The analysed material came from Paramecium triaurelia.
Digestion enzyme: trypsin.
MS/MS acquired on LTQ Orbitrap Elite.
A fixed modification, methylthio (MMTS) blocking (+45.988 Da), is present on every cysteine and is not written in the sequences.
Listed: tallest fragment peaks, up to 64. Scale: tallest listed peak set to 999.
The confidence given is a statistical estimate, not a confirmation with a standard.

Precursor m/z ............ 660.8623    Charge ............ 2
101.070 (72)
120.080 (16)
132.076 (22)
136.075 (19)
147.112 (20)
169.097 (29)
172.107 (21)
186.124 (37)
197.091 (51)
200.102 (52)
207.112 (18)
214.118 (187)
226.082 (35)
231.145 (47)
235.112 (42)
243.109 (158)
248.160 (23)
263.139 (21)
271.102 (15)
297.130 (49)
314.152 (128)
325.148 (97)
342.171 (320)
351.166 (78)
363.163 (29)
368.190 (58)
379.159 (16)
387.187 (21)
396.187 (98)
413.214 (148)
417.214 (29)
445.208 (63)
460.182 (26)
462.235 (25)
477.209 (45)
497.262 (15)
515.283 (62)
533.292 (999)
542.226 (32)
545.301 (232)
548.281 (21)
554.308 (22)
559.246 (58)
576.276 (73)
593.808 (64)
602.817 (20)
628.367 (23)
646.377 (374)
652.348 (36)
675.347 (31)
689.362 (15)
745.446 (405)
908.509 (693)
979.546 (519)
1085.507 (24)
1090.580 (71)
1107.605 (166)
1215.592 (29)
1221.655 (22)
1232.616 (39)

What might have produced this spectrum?
VNQAYVIPTSTK
Estimated probability: 99%

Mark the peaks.
101.070 -> Imm-Q; 136.075 -> Imm-Y; 147.112 -> y1; 172.107 -> QA-CO internal; 186.124 -> a2; 197.091 -> b2-NH3; 200.102 -> QA internal; 214.118 -> b2; 243.109 -> NQ internal; 248.160 -> y2; 263.139 -> YV internal; 325.148 -> b3-NH3; 363.163 -> QAY internal; 387.187 -> PTST internal; 396.187 -> b4-NH3; 413.214 -> b4; 462.235 -> QAYV internal; 477.209 -> NQAY internal; 515.283 -> y5-H2O; 533.292 -> y5; 545.301 -> y10-H2O(2+); 548.281 -> a5; 554.308 -> y10(2+); 559.246 -> b5-NH3; 576.276 -> b5; 602.817 -> y11-NH3(2+); 628.367 -> y6-H2O; 646.377 -> y6; 652.348 -> p-NH3(2+); 675.347 -> b6; 745.446 -> y7; 908.509 -> y8; 979.546 -> y9; 1090.580 -> y10-NH3; 1107.605 -> y10; 1221.655 -> y11

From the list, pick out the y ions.
y1, y2, y5, y6, y7, y8, y9, y10 and y11.

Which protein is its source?
60S ribosomal protein L6 (POCTA_138.1.T0090155, A0A8S1S9Z6, Paramecium octaurelia), residues 83 to 94; it is shared, with other genes numbering 3.